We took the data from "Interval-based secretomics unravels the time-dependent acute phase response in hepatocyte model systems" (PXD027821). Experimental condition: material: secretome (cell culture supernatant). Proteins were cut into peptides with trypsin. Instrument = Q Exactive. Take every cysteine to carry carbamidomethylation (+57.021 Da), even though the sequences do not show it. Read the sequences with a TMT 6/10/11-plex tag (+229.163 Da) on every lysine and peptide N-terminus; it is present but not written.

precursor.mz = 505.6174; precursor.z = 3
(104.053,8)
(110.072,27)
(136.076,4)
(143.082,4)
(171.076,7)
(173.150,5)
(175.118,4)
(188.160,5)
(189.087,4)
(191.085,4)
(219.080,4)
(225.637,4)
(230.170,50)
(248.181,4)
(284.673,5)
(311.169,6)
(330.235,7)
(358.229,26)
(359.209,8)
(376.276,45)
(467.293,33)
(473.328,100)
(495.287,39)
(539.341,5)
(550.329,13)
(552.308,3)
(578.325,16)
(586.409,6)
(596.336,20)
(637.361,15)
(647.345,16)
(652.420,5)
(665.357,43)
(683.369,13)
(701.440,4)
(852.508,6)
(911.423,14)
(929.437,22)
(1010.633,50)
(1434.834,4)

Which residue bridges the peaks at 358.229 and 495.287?
The interval measures 137.058 and matches histidine (H), residue mass 137.059.

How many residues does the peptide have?
The peptide has 9 residues.

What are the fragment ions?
{"376.276": "y1+ +K", "473.328": "y2+ +P", "586.409": "y3+ +L", "701.440": "y4+ +D", "358.229": "b1+ +Q", "495.287": "b2+ +H", "596.336": "b3+ +T", "683.369": "b4+ +S", "929.437": "b6+ +MD", "578.325": "b3-H2O+", "665.357": "b4-H2O+", "911.423": "b6-H2O+", "330.235": "a1+", "467.293": "a2+", "171.076": "internal TS-H2O", "189.087": "internal TS", "191.085": "internal SM-CO", "219.080": "internal SM", "104.053": "immonium M", "110.072": "immonium H", "230.170": "whole tag"}

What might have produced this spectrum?
1. QHTSMDLPK (prob. 99%)

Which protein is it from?
RNA-binding protein 10 (RBM10, P98175), residues 707 to 715.

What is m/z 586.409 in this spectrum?
The identity of the m/z 586.409 peak is y3+: the last 3 residues (LPK), charge 1+.

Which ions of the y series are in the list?
y1, y2, y3 and y4.

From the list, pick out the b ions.
b1, b2, b3, b4 and b6.